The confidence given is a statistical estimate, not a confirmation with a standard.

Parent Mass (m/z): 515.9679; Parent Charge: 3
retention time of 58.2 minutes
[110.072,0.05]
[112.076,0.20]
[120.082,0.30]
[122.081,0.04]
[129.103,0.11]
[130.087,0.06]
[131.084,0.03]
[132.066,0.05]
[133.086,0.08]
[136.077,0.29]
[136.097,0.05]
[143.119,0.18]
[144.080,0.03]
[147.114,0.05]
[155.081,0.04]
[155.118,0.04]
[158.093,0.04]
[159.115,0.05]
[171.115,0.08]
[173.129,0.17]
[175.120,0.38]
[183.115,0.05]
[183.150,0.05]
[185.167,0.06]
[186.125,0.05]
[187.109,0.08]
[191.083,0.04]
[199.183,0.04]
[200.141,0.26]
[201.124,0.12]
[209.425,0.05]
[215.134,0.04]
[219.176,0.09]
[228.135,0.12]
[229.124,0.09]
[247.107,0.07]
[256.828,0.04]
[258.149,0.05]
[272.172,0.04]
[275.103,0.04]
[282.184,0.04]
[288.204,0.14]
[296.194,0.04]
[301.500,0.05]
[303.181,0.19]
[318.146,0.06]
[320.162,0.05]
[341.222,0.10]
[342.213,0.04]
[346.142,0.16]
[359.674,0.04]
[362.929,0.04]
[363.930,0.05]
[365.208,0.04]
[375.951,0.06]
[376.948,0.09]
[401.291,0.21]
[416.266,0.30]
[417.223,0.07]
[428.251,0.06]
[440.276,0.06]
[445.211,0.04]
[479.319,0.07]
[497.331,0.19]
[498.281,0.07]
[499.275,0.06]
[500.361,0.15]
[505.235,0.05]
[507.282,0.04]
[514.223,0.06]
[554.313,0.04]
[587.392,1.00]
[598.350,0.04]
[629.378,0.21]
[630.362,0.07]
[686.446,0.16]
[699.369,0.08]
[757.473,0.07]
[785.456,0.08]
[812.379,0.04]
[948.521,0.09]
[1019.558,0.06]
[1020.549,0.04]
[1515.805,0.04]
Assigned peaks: y1 = 175.120, y3 = 303.181, y4 = 416.266, y6 = 629.378, y7 = 785.456, y8 = 948.521, y9 = 1019.558, b2 = 228.135, b3 = 341.222, b4 = 428.251, b6 = 598.350, y1-NH3 = 158.093, b9-H2O++ = 507.282, a2 = 200.141, imm. Y = 136.077
Best match: NLLSVAYK[Formyl]NVIGAR, probability 0.90
Mods: formylation on K8 | Elemental formula: C69H116N20O20 | Monoisotopic mass: 1544.8675 Da | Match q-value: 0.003 | Source protein: 14-3-3 protein epsilon (YWHAE, P62258) | Observed mass: 1544.882 Da | Order not shown by the fragments: N1-L2, N9-V10, G12-A13

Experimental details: The sample was obtained from Homo sapiens. The sample: material: kidney biopsy, formalin-fixed paraffin-embedded; clinical group: focal segmental glomerulosclerosis (children). Digestion enzyme: trypsin. Measured on Q Exactive HF (HCD).